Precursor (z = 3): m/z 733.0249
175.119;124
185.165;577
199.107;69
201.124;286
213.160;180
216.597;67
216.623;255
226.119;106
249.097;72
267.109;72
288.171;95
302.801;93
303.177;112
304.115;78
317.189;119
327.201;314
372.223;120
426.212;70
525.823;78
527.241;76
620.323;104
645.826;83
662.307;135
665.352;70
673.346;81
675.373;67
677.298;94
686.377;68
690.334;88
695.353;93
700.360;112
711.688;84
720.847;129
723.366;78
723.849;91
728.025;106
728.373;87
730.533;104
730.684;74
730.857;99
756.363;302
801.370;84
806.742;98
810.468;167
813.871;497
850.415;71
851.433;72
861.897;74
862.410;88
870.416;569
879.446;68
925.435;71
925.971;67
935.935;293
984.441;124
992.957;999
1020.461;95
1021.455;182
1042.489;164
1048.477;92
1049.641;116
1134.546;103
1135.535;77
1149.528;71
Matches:
  LVNMLDAVRENQHNMEQR, 99%
PTMs: none; Precursor mass error: +0.0 ppm; Share of listed intensity explained: 50%; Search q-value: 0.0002; Source protein: Caveolae-associated protein 2 (Cavin2, Q63918)
Fragment assignments: 175.119 [y1], 303.177 [y2], 677.298 [y5], 720.847 [y11^2], 756.363 [y12^2], 813.871 [y13^2], 870.416 [y14^2], 935.935 [y15^2], 992.957 [y16^2], 1042.489 [y17^2], 213.160 [b2], 327.201 [b3], 662.307 [y10-H2O^2], 861.897 [y14-NH3^2], 984.441 [y16-NH3^2], 185.165 [a2]

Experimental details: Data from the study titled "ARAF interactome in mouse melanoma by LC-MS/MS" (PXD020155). Sample origin: Mus musculus. Recorded for this sample: strain: NRAS-mutated mouse melanoma cells; material: cultured melanoma cells; medium: HAM F-12 with 10% fetal bovine serum; extract: anti-ARAF immunoprecipitation, on-bead tryptic digest. The proteins had been digested by trypsin. Acquired on Q Exactive HF-X with HCD.